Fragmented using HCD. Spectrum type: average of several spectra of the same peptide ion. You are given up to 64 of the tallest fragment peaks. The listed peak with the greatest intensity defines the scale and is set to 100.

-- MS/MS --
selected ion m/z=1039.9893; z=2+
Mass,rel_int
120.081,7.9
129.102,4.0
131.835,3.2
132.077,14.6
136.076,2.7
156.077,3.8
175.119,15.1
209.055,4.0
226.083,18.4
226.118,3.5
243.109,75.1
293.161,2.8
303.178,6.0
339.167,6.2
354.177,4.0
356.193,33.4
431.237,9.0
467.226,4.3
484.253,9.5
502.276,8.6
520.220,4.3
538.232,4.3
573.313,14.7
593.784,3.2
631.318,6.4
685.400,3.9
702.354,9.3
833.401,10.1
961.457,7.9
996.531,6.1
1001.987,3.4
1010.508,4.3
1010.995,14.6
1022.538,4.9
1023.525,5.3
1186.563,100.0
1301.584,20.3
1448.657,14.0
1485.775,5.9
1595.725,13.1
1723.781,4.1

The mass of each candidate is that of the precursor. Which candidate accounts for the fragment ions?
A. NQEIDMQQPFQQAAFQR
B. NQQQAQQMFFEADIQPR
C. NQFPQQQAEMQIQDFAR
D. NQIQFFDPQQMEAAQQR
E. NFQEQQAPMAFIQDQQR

D. Matched b and y ions: 3 for A, 2 for B, 2 for C, 18 for D and 3 for E.

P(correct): 0.99
Interpreted peaks: y(10) 1186.563, b(2) 243.109, b(3) 356.193, y(11) 1301.584, b(2)-17 226.083, y(1) 175.119, y(5) 573.313, y(12) 1448.657, y(13) 1595.725, y(7) 833.401, b(4) 484.253, y(6) 702.354, y(3) 431.237, y(4) 502.276, F immonium 120.081, y(8) 961.457, b(5) 631.318, b(3)-17 339.167, y(2) 303.178, b(4)-17 467.226, internal QFFD 538.232, y(14) 1723.781, internal PQQ 354.177, internal PQ 226.118, y(10)^2+ 593.784